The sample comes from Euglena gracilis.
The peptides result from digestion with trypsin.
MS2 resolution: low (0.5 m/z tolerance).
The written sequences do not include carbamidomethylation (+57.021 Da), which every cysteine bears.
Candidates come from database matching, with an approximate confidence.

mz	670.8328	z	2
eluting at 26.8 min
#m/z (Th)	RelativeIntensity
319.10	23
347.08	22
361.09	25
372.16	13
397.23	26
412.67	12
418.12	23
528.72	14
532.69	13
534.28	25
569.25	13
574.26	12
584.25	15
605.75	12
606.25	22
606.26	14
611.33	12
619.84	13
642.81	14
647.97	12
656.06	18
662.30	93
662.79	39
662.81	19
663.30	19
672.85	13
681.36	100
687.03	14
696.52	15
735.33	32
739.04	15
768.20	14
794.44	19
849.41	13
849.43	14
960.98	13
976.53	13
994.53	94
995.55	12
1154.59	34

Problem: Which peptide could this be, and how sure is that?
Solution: WCAEIFHHLK (99%)

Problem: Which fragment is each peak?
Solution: 319.10 -> a2+ | 347.08 -> b2+ | 397.23 -> y3+ | 418.12 -> b3+ | 534.28 -> y4+ | 662.79 -> precursor-NH3++ | 681.36 -> y5+ | 794.44 -> y6+ | 976.53 -> y8-H2O+ | 994.53 -> y8+ | 995.55 -> y8+ isotope | 1154.59 -> y9+

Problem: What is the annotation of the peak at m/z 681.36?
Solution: Identity of m/z 681.36: y5+ - the last 5 residues (FHHLK), charge 1+.

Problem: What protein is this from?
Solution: phosphopyruvate hydratase (eno02, Q9LEK7), residues 184 to 193.

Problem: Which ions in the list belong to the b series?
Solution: b2 and b3.

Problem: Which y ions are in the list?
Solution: y3, y4, y5, y6, y8 and y9.